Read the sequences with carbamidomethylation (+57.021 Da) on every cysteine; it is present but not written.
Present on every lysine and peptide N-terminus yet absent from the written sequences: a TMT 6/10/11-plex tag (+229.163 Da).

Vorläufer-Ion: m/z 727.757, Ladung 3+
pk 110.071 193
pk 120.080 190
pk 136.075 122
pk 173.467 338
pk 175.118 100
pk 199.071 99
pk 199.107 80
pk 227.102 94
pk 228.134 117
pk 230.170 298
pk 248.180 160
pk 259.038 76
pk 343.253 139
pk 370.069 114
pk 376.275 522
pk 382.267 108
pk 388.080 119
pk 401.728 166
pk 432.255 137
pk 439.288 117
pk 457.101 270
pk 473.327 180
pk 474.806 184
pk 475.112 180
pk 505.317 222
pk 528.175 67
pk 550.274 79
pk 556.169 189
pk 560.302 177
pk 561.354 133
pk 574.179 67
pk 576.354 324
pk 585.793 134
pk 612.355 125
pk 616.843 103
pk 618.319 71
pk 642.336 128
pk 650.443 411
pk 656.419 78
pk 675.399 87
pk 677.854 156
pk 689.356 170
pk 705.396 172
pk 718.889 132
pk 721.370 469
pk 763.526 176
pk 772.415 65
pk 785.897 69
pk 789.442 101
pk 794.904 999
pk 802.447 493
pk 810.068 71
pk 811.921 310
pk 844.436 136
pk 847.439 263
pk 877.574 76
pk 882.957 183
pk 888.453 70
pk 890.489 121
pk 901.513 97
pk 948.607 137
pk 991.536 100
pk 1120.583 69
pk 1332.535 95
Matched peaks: [(376.275, "y1 +K"), (561.354, "y3 +GQ"), (675.399, "y4 +N"), (789.442, "y5 +N"), (890.489, "y6 +T"), (991.536, "y7 +T"), (1120.583, "y8 +E"), (343.253, "b1 +L"), (650.443, "b4 +PPI"), (763.526, "b5 +L"), (877.574, "b6 +N"), (948.607, "b7 +A"), (772.415, "y5-NH3"), (230.170, "whole tag")]
Leading candidate: LPPILNALETTNNGQK
Estimated confidence: very strong, 99%
Cleavages seen: 12 of 15; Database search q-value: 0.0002; Organism: Chaetomium thermophilum; Measured neutral mass: 2180.249 Da

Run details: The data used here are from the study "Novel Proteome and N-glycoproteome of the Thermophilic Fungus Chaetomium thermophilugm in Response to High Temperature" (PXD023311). Organism: Thermochaetoides thermophila. Recorded for this sample: strain: CGMCC 3.17990; material: mycelium; medium: CCM medium; time: 3 days growth; temperature: 30, 50 and 55 °C mixed in one TMT set; fraction: 3. The proteins were cleaved with trypsin. Instrument used: Q Exactive Plus. Fragmentation used: HCD.